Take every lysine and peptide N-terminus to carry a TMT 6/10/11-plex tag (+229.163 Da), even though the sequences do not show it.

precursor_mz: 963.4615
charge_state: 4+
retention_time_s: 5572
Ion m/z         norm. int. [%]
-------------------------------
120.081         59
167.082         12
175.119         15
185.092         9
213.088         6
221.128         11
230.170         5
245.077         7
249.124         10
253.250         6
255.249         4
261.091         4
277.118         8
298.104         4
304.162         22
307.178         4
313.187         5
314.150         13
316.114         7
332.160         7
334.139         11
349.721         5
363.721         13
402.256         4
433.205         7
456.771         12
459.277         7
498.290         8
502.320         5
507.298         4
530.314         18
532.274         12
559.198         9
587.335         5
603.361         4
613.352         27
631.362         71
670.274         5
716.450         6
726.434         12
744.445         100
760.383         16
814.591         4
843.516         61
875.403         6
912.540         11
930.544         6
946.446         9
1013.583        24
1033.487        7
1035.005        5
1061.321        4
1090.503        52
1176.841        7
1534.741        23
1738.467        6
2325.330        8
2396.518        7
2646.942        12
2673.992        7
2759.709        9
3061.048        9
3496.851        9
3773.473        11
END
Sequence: ATGATLVSTFADMEGEETFEPSFLGSADEVVEER, probability 0.99
Mods: only the fixed ones
Chemical formula: C164[13C]4H257N38[15N]O62S
Monoisotopic mass: 3849.7982 Da
Protein: T-complex protein 1 subunit alpha, variant 2 (KIW84_022676, A0A9D4YD30)
Protein positions: 20-53
Species: Pisum sativum
Residues the ladder does not order: A1-T2, T9-E20, P21-L24, E29-V30
Peaks accounted for: imm F 120.08, internal PS-H2O 167.08, y1 175.12, internal PS 185.09, internal TF-CO 221.13, cleaved tag 230.17, internal DE 245.08, internal TF 249.12, internal ME 261.09, internal FE 277.12, internal EGE-H2O 298.10, y2 304.16, internal PSF-H2O 314.15, internal EGE 316.11, internal PSF 332.16, internal FAD 334.14, b2 402.26, y3 433.21, b3 459.28, a4 502.32, b4 530.31, y4 532.27, b5-H2O 613.35, b5 631.36, a6 716.45, b6-H2O 726.43, b6 744.45, y6 760.38, b7 843.52, y7 875.40, b8-H2O 912.54, b8 930.54, y8 946.45, b9-H2O 1013.58, y9 1033.49, y10 1090.50, y14 1534.74

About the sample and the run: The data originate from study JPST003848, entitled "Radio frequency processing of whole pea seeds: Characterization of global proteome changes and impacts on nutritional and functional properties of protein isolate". The sample was sourced from Lathyrus oleraceus subsp. oleraceus. Experimental condition: material: seed protein isolate. The peptides come from proteins digested with trypsin. Spectrometer: Q Exactive.